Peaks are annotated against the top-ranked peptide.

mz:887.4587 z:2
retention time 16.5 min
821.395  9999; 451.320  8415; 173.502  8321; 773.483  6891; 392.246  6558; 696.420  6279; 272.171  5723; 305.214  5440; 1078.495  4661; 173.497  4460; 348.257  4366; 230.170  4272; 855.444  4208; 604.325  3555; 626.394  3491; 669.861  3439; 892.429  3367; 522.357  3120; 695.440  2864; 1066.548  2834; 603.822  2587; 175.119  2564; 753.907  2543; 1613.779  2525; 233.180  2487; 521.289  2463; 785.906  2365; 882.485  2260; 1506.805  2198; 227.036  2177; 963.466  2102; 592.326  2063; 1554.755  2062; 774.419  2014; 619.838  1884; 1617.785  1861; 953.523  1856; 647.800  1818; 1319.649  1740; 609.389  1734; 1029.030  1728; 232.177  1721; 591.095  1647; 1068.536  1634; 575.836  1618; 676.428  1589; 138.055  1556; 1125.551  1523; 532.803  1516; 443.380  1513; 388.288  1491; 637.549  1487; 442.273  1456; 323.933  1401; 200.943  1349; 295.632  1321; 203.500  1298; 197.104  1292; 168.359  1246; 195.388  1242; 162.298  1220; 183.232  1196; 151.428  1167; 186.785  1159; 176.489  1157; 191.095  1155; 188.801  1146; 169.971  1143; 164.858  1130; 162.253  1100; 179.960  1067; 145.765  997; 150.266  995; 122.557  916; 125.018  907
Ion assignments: 451.320 -> y1 +K[TMTpro]; 522.357 -> y2 +A; 609.389 -> y3 +S; 696.420 -> y4 +S; 882.485 -> y6 +AD; 953.523 -> y7 +A; 392.246 -> b1 +[TMTpro]-S; 521.289 -> b2 +E; 592.326 -> b3 +A; 821.395 -> b5 +ND; 892.429 -> b6 +A; 963.466 -> b7 +A; 1078.495 -> b8 +D; 305.214 -> whole tag
Best hit: [TMTpro]-SEANDAADSSAK[TMTpro] (prob. 99%)
PTMs: a TMTpro tag on the N-terminus and a TMTpro tag on K12 | Theoretical neutral mass: 1772.9038 Da | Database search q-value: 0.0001 | Protein match: Protein CASC3 (Casc3, Q8K3X0) | Protein positions: 115-126 | Measured neutral mass: 1772.903 Da

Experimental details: The sample is from Rattus norvegicus. Recorded for this sample: material: whole brain. Digestion enzyme: trypsin. Mass spectrometer: Orbitrap Fusion. Fragmentation method: HCD.